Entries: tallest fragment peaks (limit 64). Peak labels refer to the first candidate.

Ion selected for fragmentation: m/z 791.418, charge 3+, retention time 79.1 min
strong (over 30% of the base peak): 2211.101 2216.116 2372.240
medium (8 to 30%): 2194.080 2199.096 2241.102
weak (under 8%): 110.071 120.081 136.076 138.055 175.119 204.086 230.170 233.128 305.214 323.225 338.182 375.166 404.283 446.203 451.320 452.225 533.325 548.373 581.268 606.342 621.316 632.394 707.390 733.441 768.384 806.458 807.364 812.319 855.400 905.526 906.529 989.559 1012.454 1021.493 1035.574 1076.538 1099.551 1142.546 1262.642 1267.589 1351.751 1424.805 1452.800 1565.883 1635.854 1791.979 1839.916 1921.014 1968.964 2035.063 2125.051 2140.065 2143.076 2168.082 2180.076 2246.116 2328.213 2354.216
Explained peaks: no ion series assigned
Putative peptide: not identified
Precursor neutral mass: 2371.232 Da

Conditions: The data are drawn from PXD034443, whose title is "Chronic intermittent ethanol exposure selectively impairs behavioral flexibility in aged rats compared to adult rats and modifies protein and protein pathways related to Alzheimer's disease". The sample is from Rattus norvegicus. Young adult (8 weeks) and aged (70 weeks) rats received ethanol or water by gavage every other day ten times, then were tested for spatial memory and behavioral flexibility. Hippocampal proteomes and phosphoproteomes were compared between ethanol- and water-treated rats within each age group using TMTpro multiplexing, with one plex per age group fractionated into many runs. Conditions of this sample: material: hippocampus; time: young adult (8 weeks old at start); tmt mix: ethanol gavage and water gavage rats; fraction: 22. Digested with trypsin. Recorded on Q Exactive HF.